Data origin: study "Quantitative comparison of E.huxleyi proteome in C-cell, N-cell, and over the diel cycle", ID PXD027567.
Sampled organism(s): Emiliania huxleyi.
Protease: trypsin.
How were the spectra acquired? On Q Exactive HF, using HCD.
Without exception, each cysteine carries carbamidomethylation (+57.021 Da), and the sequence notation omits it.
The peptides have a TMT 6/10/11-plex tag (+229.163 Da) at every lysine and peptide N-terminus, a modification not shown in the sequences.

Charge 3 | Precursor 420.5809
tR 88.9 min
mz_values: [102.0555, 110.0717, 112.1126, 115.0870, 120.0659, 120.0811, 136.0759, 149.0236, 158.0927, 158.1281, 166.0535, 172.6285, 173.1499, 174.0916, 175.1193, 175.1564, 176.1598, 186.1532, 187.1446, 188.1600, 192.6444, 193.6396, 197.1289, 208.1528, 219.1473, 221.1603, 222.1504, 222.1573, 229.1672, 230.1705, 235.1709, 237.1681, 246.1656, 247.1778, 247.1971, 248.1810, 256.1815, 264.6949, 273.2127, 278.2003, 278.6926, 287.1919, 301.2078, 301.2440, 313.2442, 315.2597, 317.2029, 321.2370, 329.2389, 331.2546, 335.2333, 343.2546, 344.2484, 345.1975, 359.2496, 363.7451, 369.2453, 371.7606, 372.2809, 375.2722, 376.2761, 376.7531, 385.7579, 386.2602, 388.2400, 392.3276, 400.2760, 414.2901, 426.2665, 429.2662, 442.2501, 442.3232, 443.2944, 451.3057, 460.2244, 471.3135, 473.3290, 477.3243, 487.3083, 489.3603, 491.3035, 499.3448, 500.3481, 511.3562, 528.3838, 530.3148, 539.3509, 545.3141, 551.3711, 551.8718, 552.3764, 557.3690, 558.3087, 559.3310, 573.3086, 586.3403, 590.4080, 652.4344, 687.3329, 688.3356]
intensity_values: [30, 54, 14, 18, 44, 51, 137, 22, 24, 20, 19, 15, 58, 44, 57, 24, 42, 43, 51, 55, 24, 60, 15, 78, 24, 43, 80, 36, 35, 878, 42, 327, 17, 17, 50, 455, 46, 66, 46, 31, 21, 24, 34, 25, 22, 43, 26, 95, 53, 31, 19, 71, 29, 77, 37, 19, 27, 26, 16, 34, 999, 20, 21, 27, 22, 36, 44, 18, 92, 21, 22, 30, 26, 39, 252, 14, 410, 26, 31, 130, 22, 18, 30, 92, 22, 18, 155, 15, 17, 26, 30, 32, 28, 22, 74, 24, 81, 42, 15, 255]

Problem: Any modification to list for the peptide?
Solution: No modification to report.

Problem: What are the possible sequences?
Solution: DDLDVPK (98%)

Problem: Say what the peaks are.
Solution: tag ion = 230.1705; y2++ = 237.1681; a1 = 317.2029; b1 = 345.1975; y1-NH3 = 359.2496; y1 = 376.2761; b2 = 460.2244; y2 = 473.3290; a3 = 545.3141; b3 = 573.3086; b4 = 688.3356